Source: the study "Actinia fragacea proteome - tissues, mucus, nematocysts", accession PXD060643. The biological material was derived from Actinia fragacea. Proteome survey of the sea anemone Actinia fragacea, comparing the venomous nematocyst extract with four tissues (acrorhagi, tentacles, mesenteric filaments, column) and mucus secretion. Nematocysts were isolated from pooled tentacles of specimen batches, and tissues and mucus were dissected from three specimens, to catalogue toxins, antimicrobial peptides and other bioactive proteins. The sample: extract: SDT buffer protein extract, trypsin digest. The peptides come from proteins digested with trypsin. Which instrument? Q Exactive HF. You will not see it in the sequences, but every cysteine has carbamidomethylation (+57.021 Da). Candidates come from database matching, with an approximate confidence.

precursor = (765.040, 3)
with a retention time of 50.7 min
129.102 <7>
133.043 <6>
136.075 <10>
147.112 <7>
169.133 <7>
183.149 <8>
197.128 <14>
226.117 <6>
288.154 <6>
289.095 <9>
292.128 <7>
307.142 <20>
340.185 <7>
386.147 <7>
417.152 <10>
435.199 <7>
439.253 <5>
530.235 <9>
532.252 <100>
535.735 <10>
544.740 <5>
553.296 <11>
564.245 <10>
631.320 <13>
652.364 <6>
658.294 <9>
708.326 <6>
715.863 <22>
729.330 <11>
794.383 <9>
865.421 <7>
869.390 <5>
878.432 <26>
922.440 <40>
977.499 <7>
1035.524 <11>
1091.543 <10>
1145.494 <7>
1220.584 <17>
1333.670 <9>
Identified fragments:
147.112	y_1
307.142	y_2
435.199	y_3
532.252	y_4
631.320	y_5
794.383	y_6
865.421	y_7
922.440	y_8
1035.524	y_9
289.095	b_2
417.152	b_3
530.235	b_4
658.294	b_5
729.330	b_6
1145.494	b_11
129.102	y_1-H2O
869.390	b_8-H2O
133.043	a_1
169.133	internal-VP-CO
197.128	internal-VP
226.117	internal-PQ
292.128	internal-GAY
386.147	internal-PQC
136.075	imm Y
Interpretation: CQQLQASANSGLIGAYVPQCK
Certainty: high
Modified residues: only the fixed ones | Monoisotopic mass: 2292.0991 Da | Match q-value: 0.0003